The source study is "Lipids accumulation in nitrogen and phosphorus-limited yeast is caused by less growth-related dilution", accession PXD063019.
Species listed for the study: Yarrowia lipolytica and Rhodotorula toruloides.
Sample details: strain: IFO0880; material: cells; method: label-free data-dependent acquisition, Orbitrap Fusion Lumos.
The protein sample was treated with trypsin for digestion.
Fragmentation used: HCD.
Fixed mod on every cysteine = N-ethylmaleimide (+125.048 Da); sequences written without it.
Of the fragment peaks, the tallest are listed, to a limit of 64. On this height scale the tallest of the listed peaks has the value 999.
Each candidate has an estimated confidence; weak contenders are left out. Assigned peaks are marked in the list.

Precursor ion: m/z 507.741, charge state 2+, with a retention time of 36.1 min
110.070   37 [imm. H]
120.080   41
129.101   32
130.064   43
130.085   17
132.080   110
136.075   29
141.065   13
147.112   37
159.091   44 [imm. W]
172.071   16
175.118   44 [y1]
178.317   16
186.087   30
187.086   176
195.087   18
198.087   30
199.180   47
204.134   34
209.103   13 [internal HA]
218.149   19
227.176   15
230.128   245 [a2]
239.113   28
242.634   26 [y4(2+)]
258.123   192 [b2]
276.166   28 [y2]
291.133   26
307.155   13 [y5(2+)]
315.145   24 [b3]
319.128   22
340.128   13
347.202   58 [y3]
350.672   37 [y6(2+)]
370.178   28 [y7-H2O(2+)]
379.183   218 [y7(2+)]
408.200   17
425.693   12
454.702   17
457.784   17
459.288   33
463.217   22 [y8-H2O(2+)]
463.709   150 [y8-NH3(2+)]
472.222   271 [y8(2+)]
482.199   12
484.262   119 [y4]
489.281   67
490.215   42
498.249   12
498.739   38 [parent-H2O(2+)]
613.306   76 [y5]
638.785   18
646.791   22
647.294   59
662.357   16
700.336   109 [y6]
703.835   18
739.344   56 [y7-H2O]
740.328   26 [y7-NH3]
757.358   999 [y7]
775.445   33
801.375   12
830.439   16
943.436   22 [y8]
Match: AWGSEHATR
ID confidence: 99%
Alternatives: none in contention
PTMs: none
Cleavages seen: 8 of 8
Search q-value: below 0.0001
Observed mass: 1013.467 Da
Termini: one end was not made by the enzyme